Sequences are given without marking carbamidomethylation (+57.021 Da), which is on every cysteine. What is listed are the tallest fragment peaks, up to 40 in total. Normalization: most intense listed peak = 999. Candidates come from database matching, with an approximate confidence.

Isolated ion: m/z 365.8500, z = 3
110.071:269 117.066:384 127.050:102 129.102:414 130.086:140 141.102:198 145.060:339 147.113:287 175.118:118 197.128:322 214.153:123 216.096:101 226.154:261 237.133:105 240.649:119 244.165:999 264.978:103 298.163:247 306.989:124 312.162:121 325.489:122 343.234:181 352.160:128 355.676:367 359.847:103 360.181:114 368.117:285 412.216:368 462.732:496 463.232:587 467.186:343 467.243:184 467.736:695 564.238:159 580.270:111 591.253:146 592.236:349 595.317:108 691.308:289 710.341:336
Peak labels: 147.113 (y1) | 244.165 (y2) | 343.234 (y3) | 240.649 (y4++) | 595.317 (y5) | 298.163 (y5++) | 710.341 (y6) | 355.676 (y6++) | 412.216 (y7++) | 145.060 (b2) | 129.102 (y1-H2O) | 130.086 (y1-NH3) | 226.154 (y2-H2O) | 467.243 (y8-H2O++) | 467.736 (y8-NH3++) | 127.050 (b2-H2O) | 117.066 (a2) | 359.847 (parent-H2O+++) | 197.128 (internal VP) | 216.096 (internal SQ) | 237.133 (internal HV) | 352.160 (internal DHV) | 368.117 (internal DDH) | 467.186 (internal DDHV) | 110.071 (imm. H) | 360.181 (parent-H2O+++ isotope)
Proposed peptide: GSQIDDHVPK
Confidence in the match: almost certain
Runners-up: n/a
Precursor error: -6.8 ppm
Explained intensity: 71%
Bond coverage: 8 of 9
From protein: Dihydropyrimidinase-related protein 5 (DPYSL5, Q9BPU6)
Species: Homo sapiens

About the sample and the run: Origin (species): Homo sapiens. Ions fragmented via HCD.